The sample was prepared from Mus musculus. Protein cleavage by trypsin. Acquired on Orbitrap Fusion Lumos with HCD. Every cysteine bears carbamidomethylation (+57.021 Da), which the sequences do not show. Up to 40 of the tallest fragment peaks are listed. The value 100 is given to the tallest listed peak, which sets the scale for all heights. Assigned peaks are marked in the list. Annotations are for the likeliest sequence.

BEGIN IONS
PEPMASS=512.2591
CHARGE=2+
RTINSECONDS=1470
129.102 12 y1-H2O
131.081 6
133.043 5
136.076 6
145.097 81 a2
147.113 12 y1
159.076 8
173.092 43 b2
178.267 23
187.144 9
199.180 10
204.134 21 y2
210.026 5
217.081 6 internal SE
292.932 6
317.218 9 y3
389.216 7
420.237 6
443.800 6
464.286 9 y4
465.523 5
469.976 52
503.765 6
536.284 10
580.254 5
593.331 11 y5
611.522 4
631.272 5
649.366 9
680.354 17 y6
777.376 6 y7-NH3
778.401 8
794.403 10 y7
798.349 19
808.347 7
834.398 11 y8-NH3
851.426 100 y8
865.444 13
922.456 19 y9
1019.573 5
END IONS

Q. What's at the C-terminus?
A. K, lysine.

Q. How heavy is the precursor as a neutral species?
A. 1022.504 Da, the result of (m/z minus 1.00728) times 2.

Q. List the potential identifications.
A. TAGNSEFLGK
Confidence in the match: near certain

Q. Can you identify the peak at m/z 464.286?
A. m/z 464.286: y4, the last 4 residues (FLGK), charge 1+.

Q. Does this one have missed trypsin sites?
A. No.